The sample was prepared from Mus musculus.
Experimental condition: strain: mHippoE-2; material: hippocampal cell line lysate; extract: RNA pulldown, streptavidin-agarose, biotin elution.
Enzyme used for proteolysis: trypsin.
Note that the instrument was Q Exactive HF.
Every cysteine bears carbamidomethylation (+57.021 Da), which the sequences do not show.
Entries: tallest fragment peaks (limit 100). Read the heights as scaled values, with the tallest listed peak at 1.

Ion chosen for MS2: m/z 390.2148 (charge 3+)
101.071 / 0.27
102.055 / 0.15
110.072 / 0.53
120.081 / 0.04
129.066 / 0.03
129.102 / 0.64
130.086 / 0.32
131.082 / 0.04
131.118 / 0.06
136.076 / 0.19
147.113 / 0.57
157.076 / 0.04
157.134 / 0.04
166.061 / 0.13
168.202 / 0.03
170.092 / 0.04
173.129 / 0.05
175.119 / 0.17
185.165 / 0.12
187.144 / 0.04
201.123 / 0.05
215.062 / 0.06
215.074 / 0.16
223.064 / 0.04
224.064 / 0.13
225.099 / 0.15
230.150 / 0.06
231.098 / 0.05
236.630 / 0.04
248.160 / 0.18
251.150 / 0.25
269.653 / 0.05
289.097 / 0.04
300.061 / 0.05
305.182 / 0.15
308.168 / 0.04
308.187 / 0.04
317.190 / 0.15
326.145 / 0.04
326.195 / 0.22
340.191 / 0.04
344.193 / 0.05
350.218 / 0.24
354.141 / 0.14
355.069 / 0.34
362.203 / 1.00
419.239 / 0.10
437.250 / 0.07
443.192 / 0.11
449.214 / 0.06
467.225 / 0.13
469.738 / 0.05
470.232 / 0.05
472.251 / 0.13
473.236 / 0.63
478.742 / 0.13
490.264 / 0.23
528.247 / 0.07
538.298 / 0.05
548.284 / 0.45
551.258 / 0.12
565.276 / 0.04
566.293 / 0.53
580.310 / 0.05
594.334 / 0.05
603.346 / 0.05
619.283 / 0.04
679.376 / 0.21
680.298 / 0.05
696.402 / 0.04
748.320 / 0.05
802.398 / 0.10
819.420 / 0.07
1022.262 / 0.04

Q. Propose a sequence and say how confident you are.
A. VIHSELQGGTK (firm, 99%)

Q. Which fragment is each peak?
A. [(147.113, "y1"), (248.160, "y2"), (305.182, "y3"), (362.203, "y4"), (490.264, "y5"), (603.346, "y6"), (819.420, "y8"), (478.742, "y9^2+"), (350.218, "b3"), (437.250, "b4"), (566.293, "b5"), (679.376, "b6"), (340.191, "b6^2+"), (129.102, "y1-H2O"), (130.086, "y1-NH3"), (230.150, "y2-H2O"), (344.193, "y4-H2O"), (472.251, "y5-H2O"), (473.236, "y5-NH3"), (236.630, "y5-H2O^2+"), (802.398, "y8-NH3"), (469.738, "y9-H2O^2+"), (470.232, "y9-NH3^2+"), (419.239, "b4-H2O"), (548.284, "b5-H2O"), (185.165, "a2"), (538.298, "a5"), (225.099, "HS internal"), (251.150, "IH internal"), (354.141, "HSE internal"), (467.225, "IHSE internal"), (101.071, "immonium Q"), (102.055, "immonium E"), (110.072, "immonium H")]

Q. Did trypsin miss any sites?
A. None present.

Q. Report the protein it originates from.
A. CD109 antigen (Cd109, Q8R422), residues 1035 to 1045.

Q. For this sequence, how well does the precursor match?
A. The calculated value is m/z 390.2155, and the resulting error is -1.9 ppm.